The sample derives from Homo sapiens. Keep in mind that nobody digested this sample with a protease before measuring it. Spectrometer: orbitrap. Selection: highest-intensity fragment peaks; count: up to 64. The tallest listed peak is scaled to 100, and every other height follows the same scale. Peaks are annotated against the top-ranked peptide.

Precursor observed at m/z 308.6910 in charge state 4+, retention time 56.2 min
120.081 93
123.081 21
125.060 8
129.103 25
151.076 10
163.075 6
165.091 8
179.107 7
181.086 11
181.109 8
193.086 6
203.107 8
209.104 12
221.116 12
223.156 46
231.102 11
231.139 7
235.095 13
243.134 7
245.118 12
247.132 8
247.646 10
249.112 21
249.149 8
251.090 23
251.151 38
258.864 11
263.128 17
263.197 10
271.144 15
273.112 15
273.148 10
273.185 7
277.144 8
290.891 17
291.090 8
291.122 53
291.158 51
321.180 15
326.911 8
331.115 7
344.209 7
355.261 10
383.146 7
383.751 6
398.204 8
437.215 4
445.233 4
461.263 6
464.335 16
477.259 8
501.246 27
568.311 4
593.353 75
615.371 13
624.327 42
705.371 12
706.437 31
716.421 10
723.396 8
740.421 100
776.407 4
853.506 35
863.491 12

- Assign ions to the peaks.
  y(4)^2 (321.18); y(5) (740.42); y(6) (853.51); b(2) (251.15); y(3)-NH3 (461.26); y(3)-NH3^2 (231.14); y(4)-NH3 (624.33); y(5)-NH3 (723.40); a(2) (223.16); immonium F (120.08)

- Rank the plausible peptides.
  {"HLKIVYRRF": "99%"}

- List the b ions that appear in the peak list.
  b2.

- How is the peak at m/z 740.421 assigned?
  That's y(5) at m/z 740.421, in other words the last 5 residues (VYRRF), charge 1+.